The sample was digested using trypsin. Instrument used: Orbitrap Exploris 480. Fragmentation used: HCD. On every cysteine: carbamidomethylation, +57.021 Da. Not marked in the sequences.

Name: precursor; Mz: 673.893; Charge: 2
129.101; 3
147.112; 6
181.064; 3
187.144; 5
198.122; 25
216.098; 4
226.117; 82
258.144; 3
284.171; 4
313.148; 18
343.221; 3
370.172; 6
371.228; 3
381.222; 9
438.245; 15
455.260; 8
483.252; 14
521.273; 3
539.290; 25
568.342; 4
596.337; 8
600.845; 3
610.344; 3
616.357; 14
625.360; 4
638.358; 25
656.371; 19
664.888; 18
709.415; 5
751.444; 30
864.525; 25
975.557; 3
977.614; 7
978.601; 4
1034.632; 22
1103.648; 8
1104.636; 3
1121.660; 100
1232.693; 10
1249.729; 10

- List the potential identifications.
  PQSGLLLVTGPHK [very high]

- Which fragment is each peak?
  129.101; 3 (y1-H2O+)
147.112; 6 (y1+)
181.064; 3 (unknown)
187.144; 5 (unknown)
198.122; 25 (a2+)
216.098; 4 (int QS)
226.117; 82 (b2+)
258.144; 3 (int SGL)
284.171; 4 (y2+)
313.148; 18 (b3+)
343.221; 3 (unknown)
370.172; 6 (b4+)
371.228; 3 (int SGLL)
381.222; 9 (y3+)
438.245; 15 (y4+)
455.260; 8 (a5+)
483.252; 14 (b5+)
521.273; 3 (y5-H2O+)
539.290; 25 (y5+)
568.342; 4 (a6+)
596.337; 8 (b6+)
600.845; 3 (b12++)
610.344; 3 (unknown)
616.357; 14 (y12-H2O++)
625.360; 4 (y12++)
638.358; 25 (y6+)
656.371; 19 (unknown)
664.888; 18 (parent-H2O++)
709.415; 5 (b7+)
751.444; 30 (y7+)
864.525; 25 (y8+)
975.557; 3 (unknown)
977.614; 7 (y9+)
978.601; 4 (unknown)
1034.632; 22 (y10+)
1103.648; 8 (y11-H2O+)
1104.636; 3 (y11-NH3+)
1121.660; 100 (y11+)
1232.693; 10 (y12-NH3+)
1249.729; 10 (y12+)

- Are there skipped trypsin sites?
  No missed sites.

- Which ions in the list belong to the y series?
  y1, y2, y3, y4, y5, y6, y7, y8, y9, y10, y11 and y12.

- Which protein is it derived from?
  Large ribosomal subunit protein eL6 (rpl-6, P47991), residues 96 to 108.